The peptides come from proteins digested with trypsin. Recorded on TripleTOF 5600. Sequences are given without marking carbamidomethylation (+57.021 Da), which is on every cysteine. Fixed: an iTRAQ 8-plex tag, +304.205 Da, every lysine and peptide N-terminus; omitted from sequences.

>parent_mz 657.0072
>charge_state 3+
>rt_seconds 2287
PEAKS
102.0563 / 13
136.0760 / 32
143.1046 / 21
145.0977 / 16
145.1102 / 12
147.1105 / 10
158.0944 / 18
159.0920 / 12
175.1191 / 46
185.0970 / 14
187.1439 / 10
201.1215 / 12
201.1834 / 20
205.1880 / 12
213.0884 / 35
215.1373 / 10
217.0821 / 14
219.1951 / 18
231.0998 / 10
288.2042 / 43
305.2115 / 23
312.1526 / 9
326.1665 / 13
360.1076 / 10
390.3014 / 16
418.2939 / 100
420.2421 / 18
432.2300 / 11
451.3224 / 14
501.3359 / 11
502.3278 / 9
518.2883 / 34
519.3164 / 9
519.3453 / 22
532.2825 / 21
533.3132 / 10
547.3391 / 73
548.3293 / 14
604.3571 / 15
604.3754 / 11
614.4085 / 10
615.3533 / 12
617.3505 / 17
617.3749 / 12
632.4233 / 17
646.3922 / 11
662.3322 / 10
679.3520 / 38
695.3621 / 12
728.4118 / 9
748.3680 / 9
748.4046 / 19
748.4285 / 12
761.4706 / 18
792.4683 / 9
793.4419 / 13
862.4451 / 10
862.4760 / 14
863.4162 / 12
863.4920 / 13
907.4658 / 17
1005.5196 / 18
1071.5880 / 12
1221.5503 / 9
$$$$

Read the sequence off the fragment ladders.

The 3+ precursor ion, m/z 657.0072, has neutral mass 1968.000 Da.

The y ions, taken from the C-terminus, build up from water plus a proton (19.018):
y1 175.1191: +156.1013 = R
y2 288.2042: +113.0851 = L/I
y4 518.2883: +230.0841 = a gap, perhaps E + T
y5 617.3505: +99.0622 = V
y6 748.4046: +131.0541 = M
y7 863.4162: +115.0116 = D
From: last y ion; to: whole peptide (MH+); difference: 1105.59 = a gap, left open

b ions read from the N-terminal end; the starting point is a proton (1.007):
b1 418.2939: +417.2866 = L/I with the terminal +304.21
b2 519.3453: +101.0514 = T
b3 632.4233: +113.0780 = L/I
b4 761.4706: +129.0473 = E

Between the cleavages of b 761.4706 and y 863.4162, by the precursor mass: 345.13 = a gap, left open

Putting the steps together: LTLE<345.13>DMV<230.0841>LR. This is not a full sequence. Mass does not tell L from I, so L stands for either.

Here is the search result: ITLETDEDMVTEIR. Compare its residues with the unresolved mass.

345.13: TDE, 345.117 by calculation
230.0841: TE, 230.090 by calculation
Peptide mass: 1968.003 Da (calculated).

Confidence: 99%
Assigned peaks:
- 158.0944: y1-NH3
- 175.1191: y1
- 288.2042: y2
- 305.2115: whole tag
- 390.3014: a1
- 418.2939: b1
- 501.3359: b2-H2O
- 518.2883: y4
- 519.3453: b2
- 614.4085: b3-H2O
- 617.3505: y5
- 632.4233: b3
- 748.4046: y6
- 761.4706: b4
- 863.4162: y7